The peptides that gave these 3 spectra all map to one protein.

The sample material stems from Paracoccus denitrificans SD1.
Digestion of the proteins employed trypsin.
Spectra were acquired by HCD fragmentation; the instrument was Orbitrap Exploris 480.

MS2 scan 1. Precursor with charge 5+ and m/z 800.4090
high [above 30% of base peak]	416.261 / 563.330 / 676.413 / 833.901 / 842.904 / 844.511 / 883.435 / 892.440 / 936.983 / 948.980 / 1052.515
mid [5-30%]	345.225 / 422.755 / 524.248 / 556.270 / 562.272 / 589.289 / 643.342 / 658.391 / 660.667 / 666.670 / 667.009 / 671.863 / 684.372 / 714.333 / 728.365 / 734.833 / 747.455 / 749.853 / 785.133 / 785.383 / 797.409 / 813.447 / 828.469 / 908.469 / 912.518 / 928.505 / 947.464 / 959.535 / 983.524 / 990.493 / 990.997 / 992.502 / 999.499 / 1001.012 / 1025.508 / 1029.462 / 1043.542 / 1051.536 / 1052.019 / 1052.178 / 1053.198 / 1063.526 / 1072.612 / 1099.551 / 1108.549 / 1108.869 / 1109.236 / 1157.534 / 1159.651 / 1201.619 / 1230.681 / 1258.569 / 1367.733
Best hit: VVASHQESLHSHDAVSVLTQGETFAHASLDPAIFAGLR
Match confidence: 0.99
Peak labels:
345.225  y3
416.261  y4
422.755  y8++
562.272  b16+++
563.330  y5
666.670  b19+++
667.009  b19+++ isotope
676.413  y6
684.372  y13++
714.333  b13++
728.365  b21+++
747.455  y7
749.853  b14++
833.901  b16-H2O++
842.904  b16++
844.511  y8
883.435  b17-H2O++
892.440  b17++
908.469  y17++
936.983  y18++
948.980  b18++
959.535  y9
990.493  b19-H2O++
990.997  b19-NH3++
992.502  y19-NH3++
999.499  b19++
1001.012  y19++
1051.536  y20++
1052.178  b30+++
1052.515  b30+++ isotope
1063.526  b20++
1072.612  y10
1099.551  y21-NH3++
1159.651  y11
1230.681  y12
1367.733  y13

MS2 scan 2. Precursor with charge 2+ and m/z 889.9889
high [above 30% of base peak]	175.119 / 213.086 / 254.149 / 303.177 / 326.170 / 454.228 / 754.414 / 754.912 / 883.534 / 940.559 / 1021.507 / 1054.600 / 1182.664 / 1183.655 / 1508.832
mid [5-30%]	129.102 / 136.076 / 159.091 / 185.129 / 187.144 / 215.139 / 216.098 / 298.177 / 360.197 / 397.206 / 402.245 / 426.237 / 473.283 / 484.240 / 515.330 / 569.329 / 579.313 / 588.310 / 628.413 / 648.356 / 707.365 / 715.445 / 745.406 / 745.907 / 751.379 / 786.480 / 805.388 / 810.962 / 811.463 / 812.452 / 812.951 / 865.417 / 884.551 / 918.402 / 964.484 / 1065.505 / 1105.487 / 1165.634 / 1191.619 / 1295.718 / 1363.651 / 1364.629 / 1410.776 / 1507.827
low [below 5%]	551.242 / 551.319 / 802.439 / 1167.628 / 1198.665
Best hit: ASLPDLQNGPASLIVGAR
Match confidence: 0.99
Peak labels:
175.119  y1
213.086  internal PD
254.149  b3-H2O
298.177  internal SLP
303.177  y3
326.170  internal LPD
402.245  y4
454.228  internal PDLQ
484.240  b5
515.330  y5
579.313  b6-H2O
628.413  y6
707.365  b7-H2O
715.445  y7
745.406  y15-H2O++
745.907  y15-NH3++
754.414  y15++
754.912  y15++ isotope
786.480  y8
802.439  y16-NH3++
810.962  y16++
883.534  y9
940.559  y10
1054.600  y11
1165.634  y12-NH3
1182.664  y12
1410.776  y14
1507.827  y15
1508.832  y15 isotope

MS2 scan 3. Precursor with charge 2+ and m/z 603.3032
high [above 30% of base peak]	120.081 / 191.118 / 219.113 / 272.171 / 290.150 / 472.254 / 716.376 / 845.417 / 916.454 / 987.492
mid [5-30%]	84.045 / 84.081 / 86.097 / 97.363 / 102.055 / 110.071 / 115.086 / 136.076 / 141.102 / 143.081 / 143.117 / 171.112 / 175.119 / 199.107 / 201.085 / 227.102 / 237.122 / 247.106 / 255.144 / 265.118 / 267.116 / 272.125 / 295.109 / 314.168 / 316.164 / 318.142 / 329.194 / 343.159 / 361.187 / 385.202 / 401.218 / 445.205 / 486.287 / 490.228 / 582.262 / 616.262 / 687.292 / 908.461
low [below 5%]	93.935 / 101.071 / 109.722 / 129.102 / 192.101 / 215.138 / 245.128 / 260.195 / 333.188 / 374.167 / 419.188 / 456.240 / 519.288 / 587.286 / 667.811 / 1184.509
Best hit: AFAAELMAEPR
Match confidence: 0.99
Peak labels:
84.045  immonium E-H2O
86.097  immonium L/I
102.055  immonium E
115.086  internal AA-CO
120.081  immonium F
143.081  internal AA
175.119  y1
191.118  a2
199.107  internal EP-CO
201.085  internal AE
219.113  b2
227.102  internal EP
255.144  y2-NH3
272.125  internal AAE
272.171  y2
290.150  b3
361.187  b4
401.218  y3
472.254  y4
490.228  b5
716.376  y6
845.417  y7
916.454  y8
987.492  y9

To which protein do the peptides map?
GTP cyclohydrolase FolE2 (folE2, A1BA17).

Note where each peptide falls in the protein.
ASLPDLQNGPASLIVGAR (32-49), AFAAELMAEPR (267-277), VVASHQESLHSHDAVSVLTQGETFAHASLDPAIFAGLR (283-320).

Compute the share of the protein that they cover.
67 of 321 residues covered (21%).